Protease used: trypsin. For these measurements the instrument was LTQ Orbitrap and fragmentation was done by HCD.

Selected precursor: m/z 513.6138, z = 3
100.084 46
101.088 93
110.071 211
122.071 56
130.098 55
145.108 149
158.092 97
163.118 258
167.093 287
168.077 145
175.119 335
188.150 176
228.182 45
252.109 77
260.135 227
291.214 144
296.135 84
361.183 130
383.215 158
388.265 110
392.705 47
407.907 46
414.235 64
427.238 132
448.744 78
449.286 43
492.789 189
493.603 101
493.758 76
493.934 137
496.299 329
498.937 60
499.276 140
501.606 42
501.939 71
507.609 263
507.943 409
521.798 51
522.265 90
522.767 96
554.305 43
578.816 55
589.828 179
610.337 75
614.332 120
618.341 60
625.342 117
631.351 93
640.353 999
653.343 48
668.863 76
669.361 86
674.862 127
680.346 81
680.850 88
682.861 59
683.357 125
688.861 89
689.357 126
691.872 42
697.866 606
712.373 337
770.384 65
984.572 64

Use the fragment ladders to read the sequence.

The precursor has m/z 513.6138 and charge 3+, which gives a neutral mass of 1537.820 Da.

y-ion ladder, read starting at the C-terminus, from H2O plus a proton (19.018):
y1 175.119: +156.101 = R
y3 383.215: +208.096 = tentatively A + H, order unknown
y4 496.299: +113.084 = L/I
y5 625.342: +129.043 = E
y6 712.373: +87.031 = S
y7 984.572: +272.199 = K(+144.10)
How far from the last y ion to MH+? 554.25 = an unresolved gap

Take a proton (1.007) as the start and read the b series from the N-terminus:
b1 260.135: +259.128 = D with the terminal +144.10
b2 361.183: +101.048 = T

Joining the ladders at b 361.183 and y 984.572: 194.08 = H(+57.02)

From these steps alone: (itraq4)-DTH(cam)K(itraq4)SEL<gap 208.096>R. I and L are not distinguished.

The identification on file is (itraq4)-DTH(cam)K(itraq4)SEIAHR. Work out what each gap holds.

208.096: AH, 208.096 by calculation
Total: 1537.820 Da calculated, 1537.820 Da from the precursor.

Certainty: probable
Fragment matches:
imm H 110.071
tag ion 145.108
y1-NH3 158.092
y1 175.119
b1 260.135
int. TH(cam) 296.135
b2 361.183
y3 383.215
b4²⁺ 414.235
y9³⁺ 427.238
b5-H2O²⁺ 448.744
y7²⁺ 492.789
y4 496.299
prec-H2O³⁺ 507.609
prec-NH3³⁺ 507.943
b7²⁺ 578.816
y8²⁺ 589.828
b8²⁺ 614.332
y5 625.342
y9-H2O²⁺ 631.351
y9²⁺ 640.353
b9²⁺ 682.861
int. H(cam)K(itraq4)SE 683.357
y6 712.373
y7 984.572